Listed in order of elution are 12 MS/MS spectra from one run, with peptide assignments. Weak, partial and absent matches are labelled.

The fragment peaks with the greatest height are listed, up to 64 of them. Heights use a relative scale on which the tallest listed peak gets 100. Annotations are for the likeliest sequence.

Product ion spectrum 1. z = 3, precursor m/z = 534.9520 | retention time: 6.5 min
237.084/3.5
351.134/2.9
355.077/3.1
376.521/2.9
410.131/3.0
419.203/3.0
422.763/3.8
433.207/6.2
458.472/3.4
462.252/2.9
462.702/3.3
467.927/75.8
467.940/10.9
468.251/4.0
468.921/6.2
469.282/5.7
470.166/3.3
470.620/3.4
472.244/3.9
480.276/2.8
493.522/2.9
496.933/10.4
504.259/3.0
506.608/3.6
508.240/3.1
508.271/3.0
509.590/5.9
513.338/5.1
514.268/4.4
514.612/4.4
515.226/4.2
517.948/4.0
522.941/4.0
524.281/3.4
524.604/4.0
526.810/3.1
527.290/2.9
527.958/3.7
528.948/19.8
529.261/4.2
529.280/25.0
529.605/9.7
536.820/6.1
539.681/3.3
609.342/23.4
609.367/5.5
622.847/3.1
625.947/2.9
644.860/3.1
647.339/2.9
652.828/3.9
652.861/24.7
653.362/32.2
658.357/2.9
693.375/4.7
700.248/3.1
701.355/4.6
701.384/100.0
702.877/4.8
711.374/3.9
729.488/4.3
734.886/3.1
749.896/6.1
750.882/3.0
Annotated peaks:
y6	729.49
y7^2+ +D	422.76
y10^2+ +FPE	609.34
y11^2+ +S	652.86
y12^2+ +P	701.38
y12^3+	467.93
y9-18^2+	526.81
y9-17^2+	527.29
b5-18	515.23
parent-18^3+	528.95
parent-17^3+	529.28
y11^2+ M+1	653.36
Proposed peptide: NSPSFPEDAKKRAR
Confidence: 90%
Also possible: none found
Elemental formula: C68H111N23O22
Precursor mass error: +4.2 ppm
Intensity explained: 59%
Bonds covered: 5 of 13
Taxon: Mus musculus

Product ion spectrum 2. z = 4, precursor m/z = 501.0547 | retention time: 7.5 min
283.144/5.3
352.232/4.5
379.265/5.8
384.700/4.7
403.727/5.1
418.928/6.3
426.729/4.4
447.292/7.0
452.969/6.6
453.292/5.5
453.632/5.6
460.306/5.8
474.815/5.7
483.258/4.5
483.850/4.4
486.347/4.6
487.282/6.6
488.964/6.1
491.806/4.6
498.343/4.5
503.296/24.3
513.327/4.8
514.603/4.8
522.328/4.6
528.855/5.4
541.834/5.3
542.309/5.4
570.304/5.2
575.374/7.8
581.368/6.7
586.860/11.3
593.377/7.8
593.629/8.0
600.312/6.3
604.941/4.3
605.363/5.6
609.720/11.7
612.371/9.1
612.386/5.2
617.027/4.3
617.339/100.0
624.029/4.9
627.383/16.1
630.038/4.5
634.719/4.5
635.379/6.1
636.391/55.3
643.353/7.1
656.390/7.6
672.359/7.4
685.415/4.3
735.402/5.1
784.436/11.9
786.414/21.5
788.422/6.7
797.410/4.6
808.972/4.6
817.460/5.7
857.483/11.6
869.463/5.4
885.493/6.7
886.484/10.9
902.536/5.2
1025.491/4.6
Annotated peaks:
y4	503.30
y5 +N	617.34
y7 +SI	817.46
y17^3+	634.72
b5	498.34
b12^2+	636.39
y5-17	600.31
b4-18	352.23
b12-18^2+	627.38
Proposed peptide: VAAKKTKKSLESINSRLQ
Confidence: 90%
Also possible: none found
Elemental formula: C86H157N27O27
Precursor mass error: +7.7 ppm
Intensity explained: 38%
Bonds covered: 6 of 17
Taxon: Mus musculus

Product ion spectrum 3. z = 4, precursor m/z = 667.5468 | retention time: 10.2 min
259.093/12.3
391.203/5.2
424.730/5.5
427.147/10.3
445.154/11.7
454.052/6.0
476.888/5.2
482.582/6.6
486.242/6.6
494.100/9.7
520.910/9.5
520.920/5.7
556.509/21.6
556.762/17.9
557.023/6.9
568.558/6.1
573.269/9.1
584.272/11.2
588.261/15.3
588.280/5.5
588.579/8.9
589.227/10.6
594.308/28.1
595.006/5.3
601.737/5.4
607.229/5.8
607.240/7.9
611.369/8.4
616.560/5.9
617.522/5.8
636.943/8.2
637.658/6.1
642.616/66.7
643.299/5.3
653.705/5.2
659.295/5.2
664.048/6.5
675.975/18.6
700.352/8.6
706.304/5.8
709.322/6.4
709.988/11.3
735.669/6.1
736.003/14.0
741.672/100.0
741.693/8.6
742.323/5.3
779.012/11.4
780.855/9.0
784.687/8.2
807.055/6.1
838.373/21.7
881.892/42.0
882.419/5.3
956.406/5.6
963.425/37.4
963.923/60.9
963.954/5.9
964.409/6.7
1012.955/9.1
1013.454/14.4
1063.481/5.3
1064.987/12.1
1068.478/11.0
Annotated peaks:
y10^2+	594.31
y13^2+ +DEE	780.86
y13^3+	520.91
y14^2+ +D	838.37
y15^2+ +S	881.89
y15^3+	588.26
y16^2+ +Y	963.43
y16^3+	642.62
y17^2+ +V	1012.96
y18^2+ +T	1063.48
y18^3+	709.32
y19^3+ +P	741.67
y20^3+ +E	784.69
b4	445.15
b7 +PTV	742.32
b4-18	427.15
int. EE	259.09
y16^2+ M+1	963.92
y17^2+ M+1	1013.45
Proposed peptide: EGEEPTVYSDDEEPKDETARKNE
Confidence: 90%
Also possible: none found
Elemental formula: C109H167N29O49
Precursor mass error: +4.3 ppm
Intensity explained: 56%
Bonds covered: 9 of 22
Taxon: Mus musculus

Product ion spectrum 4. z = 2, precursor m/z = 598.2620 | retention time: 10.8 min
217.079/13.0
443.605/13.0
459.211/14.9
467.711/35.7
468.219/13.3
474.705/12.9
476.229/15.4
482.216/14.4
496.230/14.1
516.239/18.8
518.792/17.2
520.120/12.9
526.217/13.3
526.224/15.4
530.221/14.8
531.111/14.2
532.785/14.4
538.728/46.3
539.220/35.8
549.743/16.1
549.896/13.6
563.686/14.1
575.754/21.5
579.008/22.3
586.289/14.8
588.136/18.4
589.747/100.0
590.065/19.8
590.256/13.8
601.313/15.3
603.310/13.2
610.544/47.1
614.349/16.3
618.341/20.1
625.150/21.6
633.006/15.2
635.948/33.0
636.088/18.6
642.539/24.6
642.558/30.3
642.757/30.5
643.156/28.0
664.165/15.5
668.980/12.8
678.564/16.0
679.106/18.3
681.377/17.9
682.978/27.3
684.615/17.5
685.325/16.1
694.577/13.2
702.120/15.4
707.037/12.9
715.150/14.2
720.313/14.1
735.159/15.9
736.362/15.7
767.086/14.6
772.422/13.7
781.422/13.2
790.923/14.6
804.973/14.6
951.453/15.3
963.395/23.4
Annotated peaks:
y8	951.45
y8^2+	476.23
b9^2+	538.73
y8-17^2+	467.71
b9-17^2+	530.22
a2	217.08
parent-17^2+	589.75
Proposed peptide: DELHHSGWNT
Confidence: 60%
Also possible: another sequence or form (40%)

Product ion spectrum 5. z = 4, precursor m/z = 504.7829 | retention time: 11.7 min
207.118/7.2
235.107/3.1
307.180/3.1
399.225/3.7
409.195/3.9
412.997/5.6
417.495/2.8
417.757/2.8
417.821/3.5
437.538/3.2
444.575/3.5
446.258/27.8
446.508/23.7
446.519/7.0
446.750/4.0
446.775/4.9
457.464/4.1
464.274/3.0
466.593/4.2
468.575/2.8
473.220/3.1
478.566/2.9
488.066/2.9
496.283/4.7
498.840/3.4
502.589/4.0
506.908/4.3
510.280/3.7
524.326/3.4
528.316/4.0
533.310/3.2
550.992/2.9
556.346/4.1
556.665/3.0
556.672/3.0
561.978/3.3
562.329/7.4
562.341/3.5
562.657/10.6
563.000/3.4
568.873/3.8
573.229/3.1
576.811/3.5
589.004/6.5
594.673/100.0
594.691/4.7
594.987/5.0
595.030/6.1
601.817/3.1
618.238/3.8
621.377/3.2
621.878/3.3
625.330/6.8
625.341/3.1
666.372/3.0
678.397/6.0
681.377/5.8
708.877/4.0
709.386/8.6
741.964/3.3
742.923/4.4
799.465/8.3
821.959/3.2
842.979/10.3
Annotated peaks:
y7^2+	464.27
y10^2+ +SVK	621.38
y11^2+ +N	678.40
y12^2+ +E	742.92
y13^2+ +L	799.47
y13^3+	533.31
y14^2+ +S	842.98
y14^3+	562.33
y15^3+ +P	594.67
y15^4+	446.26
b2 +SF	235.11
y15^4+ M+1	446.51
y10^2+ M+1	621.88
Proposed peptide: SFPSLENSVKPRKQRKD
Confidence: 99%
Also possible: none found
Elemental formula: C87H146N28O27
Precursor mass error: +5.6 ppm
Intensity explained: 49%
Bonds covered: 7 of 16
Taxon: Mus musculus

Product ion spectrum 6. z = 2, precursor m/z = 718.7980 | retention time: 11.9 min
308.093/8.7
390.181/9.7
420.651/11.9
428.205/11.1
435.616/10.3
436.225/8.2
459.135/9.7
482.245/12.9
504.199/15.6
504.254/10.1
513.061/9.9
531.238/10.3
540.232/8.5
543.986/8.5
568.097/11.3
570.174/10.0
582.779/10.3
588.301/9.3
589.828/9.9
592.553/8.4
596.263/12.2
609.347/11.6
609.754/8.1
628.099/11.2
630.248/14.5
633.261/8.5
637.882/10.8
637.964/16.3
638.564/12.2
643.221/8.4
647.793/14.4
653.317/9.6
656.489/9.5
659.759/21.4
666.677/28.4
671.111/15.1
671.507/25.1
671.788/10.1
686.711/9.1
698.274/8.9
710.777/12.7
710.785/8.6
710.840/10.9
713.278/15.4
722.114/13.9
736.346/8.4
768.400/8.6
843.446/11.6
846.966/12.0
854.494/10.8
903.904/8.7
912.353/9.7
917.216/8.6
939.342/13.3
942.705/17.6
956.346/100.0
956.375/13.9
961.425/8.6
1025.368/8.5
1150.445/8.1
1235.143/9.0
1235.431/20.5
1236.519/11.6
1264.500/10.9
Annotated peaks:
y6	596.26
b5	540.23
b9	956.35
b11 +PP	1150.45
b12 +N	1264.50
Proposed peptide: PDTPEGDEDPPNPG
Confidence: 90%
Also possible: none found
Elemental formula: C59H85N15O27
Precursor mass error: +5.2 ppm
Intensity explained: 17%
Bonds covered: 5 of 13
Taxon: Mus musculus

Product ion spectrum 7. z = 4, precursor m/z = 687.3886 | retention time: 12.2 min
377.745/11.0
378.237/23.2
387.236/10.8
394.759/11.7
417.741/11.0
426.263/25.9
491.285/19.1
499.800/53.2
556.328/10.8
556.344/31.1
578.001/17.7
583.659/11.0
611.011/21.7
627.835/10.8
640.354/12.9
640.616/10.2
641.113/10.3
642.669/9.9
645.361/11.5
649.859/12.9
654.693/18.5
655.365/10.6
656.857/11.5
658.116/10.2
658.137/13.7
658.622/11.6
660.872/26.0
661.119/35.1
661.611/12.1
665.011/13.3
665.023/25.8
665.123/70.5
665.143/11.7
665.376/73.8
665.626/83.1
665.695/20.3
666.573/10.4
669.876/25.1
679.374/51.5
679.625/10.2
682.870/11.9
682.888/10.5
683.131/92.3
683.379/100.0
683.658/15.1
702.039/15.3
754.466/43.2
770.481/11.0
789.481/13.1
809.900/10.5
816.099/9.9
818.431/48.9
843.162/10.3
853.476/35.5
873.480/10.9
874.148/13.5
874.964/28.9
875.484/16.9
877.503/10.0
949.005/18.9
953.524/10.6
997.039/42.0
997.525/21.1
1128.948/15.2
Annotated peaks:
y15^2+	818.43
y16^2+ +L	874.96
y16^3+	583.66
y18^2+ +PF	997.04
y18^3+	665.02
y23^3+	873.48
y23^4+	655.37
b6	754.47
b6^2+	377.75
b7^2+ +P	426.26
b8^2+ +F	499.80
b9^2+ +L	556.34
b16^3+	611.01
b22^3+	853.48
b8-17^2+	491.29
parent-18^4+	682.89
parent-17^4+	683.13
parent-17^4+ M+1	683.38
Proposed peptide: KVRKNQPFLGYRGSQAESNRKLVA
Confidence: 90%
Also possible: none found
Elemental formula: C120H200N40O34
Precursor mass error: +3.7 ppm
Intensity explained: 42%
Bonds covered: 7 of 23
Taxon: Mus musculus

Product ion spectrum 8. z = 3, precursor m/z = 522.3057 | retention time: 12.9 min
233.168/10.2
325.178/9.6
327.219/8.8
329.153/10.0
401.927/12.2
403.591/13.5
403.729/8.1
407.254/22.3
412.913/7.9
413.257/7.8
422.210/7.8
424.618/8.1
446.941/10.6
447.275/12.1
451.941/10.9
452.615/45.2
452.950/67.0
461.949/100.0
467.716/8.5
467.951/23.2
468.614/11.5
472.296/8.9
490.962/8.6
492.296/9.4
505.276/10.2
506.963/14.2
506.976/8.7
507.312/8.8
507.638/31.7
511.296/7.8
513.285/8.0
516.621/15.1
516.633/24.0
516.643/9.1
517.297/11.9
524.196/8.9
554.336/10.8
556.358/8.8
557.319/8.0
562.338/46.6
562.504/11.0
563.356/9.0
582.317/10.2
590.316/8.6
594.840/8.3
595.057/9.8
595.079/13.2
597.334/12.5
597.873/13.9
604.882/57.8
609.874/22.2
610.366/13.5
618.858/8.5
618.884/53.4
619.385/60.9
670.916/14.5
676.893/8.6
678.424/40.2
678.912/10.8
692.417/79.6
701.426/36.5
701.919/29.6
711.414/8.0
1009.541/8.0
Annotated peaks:
y2 +FY	329.15
y8	1009.54
y8^2+	505.28
b3 +GRL	327.22
b5 +TK	556.36
b10^2+	562.34
b11^2+ +L	618.88
b12^2+ +F	692.42
b11-18^2+	609.87
b11-17^2+	610.37
parent-17^3+	516.63
int. KPER	511.30
b11^2+ M+1	619.39
Proposed peptide: GRLTKPERGKLFY
Confidence: 90%
Also possible: none found
Elemental formula: C72H117N21O18
Precursor mass error: +4.3 ppm
Intensity explained: 29%
Bonds covered: 5 of 12
Taxon: Mus musculus

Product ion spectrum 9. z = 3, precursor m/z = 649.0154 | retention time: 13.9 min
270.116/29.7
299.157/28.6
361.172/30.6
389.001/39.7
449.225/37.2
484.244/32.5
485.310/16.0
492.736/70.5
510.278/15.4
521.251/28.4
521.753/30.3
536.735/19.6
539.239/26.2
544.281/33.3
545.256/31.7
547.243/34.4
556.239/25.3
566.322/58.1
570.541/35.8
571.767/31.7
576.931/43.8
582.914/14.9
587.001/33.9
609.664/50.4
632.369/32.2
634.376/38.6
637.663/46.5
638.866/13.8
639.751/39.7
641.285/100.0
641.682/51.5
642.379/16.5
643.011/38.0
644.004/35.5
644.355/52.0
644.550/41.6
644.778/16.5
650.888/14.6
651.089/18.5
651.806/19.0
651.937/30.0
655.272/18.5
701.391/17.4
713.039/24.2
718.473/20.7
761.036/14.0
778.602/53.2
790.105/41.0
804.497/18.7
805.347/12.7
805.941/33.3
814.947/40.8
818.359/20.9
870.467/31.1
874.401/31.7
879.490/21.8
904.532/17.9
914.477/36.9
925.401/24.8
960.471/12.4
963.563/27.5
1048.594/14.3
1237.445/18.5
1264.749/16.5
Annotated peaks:
y8	904.53
y10 +SG	1048.59
y12^2+ +SK	632.37
y15^2+ +NNH	814.95
b5	545.26
b8^2+ +HSK	449.23
b9^2+ +S	492.74
b10^2+ +G	521.25
b11^2+ +T	571.77
y4-17	485.31
y15-18^2+	805.94
y16-17^2+	870.47
b3-18	299.16
parent-18^3+	643.01
b10^2+ M+1	521.75
Proposed peptide: GMKNNHSKSGTSTLRLLT
Confidence: 90%
Also possible: none found
Elemental formula: C80H141N27O27S
Precursor mass error: +1.7 ppm
Intensity explained: 24%
Bonds covered: 7 of 17
Taxon: Mus musculus

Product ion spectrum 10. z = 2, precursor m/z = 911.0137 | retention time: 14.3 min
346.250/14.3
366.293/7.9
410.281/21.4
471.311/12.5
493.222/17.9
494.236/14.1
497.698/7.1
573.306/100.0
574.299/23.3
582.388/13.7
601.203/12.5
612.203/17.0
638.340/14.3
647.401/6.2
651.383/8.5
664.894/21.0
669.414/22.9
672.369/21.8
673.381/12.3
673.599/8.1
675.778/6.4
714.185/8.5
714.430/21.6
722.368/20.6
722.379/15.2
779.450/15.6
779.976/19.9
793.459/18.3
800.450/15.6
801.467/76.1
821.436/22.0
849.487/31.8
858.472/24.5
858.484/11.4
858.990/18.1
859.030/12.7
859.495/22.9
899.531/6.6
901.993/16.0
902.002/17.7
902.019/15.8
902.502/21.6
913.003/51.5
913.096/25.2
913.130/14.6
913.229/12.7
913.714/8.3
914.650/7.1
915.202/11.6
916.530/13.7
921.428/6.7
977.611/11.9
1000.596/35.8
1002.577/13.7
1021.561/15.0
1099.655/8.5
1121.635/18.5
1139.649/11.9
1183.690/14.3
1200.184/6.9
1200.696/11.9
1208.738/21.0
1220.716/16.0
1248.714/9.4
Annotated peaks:
y5	573.31
y6 +V	672.37
y7 +K	800.45
y8 +V	899.53
y9 +T	1000.60
y10 +V	1099.66
y11 +T	1200.70
y12^2+ +K	664.89
y13^2+ +V	714.43
b4	493.22
b6 +KT	722.37
b7 +V	821.44
b9 +TV	1021.56
b11 +KV	1248.71
b12^2+ +P	673.38
b14^2+ +QK	801.47
b15^2+ +N	858.48
y11-17	1183.69
b15-18^2+	849.49
a11	1220.72
parent-18^2+	902.00
parent-17^2+	902.50
b15^2+ M+1	858.99
b15^2+ M+2	859.50
Proposed peptide: YTEVKTVTVKVPQKNS
Confidence: 99%
Also possible: none found
Elemental formula: C81H137N21O26
Precursor mass error: +4.7 ppm
Intensity explained: 49%
Bonds covered: 12 of 15
Taxon: Mus musculus

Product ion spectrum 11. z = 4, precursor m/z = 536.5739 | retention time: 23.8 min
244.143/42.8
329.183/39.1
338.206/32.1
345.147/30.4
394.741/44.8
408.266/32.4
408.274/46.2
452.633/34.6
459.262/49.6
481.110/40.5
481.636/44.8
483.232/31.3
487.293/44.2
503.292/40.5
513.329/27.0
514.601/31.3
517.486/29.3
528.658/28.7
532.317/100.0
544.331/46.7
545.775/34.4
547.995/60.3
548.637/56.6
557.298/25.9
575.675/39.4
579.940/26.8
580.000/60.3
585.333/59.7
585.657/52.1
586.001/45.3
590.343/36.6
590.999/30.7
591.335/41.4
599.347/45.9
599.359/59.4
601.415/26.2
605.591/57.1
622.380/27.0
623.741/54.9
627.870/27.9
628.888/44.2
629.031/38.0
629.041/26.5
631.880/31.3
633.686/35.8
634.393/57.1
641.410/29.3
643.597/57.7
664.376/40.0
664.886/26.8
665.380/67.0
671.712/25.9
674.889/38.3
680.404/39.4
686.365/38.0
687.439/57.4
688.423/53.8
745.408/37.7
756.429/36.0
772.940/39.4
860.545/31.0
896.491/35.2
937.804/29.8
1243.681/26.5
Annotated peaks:
y6	687.44
y7^2+ +K	408.27
y14^3+	544.33
b6	641.41
b7 +D	756.43
b11^2+	599.35
b16^3+	591.00
b11-18^2+	590.34
parent-17^4+	532.32
b16^3+ M+1	591.34
Proposed peptide: SGRLVKDKEALMKSVQLLK
Confidence: 85%
Also possible: another sequence or form (15%)
Elemental formula: C94H171N27O27S
Precursor mass error: +5.0 ppm
Intensity explained: 18%
Bonds covered: 7 of 18
Taxon: Mus musculus

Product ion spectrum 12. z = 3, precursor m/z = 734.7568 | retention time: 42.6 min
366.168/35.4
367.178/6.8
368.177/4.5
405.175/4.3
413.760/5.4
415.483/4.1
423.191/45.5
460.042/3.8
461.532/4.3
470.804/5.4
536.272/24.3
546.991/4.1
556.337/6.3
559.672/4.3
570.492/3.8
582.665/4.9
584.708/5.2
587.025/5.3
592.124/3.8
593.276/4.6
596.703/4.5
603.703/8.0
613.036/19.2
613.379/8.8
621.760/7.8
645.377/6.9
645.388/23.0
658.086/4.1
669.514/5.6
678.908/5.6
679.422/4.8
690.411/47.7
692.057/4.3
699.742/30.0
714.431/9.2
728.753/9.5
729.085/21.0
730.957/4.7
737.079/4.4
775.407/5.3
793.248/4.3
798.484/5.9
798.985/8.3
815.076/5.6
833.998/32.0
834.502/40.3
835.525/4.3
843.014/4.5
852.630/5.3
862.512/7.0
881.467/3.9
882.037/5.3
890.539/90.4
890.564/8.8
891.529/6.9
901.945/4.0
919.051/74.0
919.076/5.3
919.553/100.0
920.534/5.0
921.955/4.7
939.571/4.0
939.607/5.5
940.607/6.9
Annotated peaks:
y3 +PYS	366.17
y4 +G	423.19
y5 +I	536.27
y8 +PAA	775.41
b7^2+	413.76
b8 +I	939.61
b12^2+	678.91
b13^2+ +A	714.43
b15^2+ +PA	798.48
b16^2+ +A	834.00
b17^2+ +I	890.54
b18^2+ +G	919.05
y4-18	405.18
b17-17^2+	882.04
parent-18^3+	728.75
parent-17^3+	729.09
b15^2+ M+1	798.99
b16^2+ M+1	834.50
b18^2+ M+1	919.55
Proposed peptide: (+42.01)-SSIIRKVISTTKAPAAIGPYS
Confidence: 80%
Also possible: SSIIRKVISTTK(+42.01)APAAIGPYS (5%); another sequence or form (15%)
Positional isomers that this scan does not fully resolve.
Taxon: Mus musculus

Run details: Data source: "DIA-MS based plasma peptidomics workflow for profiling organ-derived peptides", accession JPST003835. The sample analysed here came from Mus musculus. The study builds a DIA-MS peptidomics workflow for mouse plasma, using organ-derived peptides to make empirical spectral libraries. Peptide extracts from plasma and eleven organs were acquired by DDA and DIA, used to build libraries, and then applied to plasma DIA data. Sample conditions: material: liver; extract: endogenous peptide extract. The analysis was done without digesting the sample with a protease. Mass spectrometer: timsTOF HT.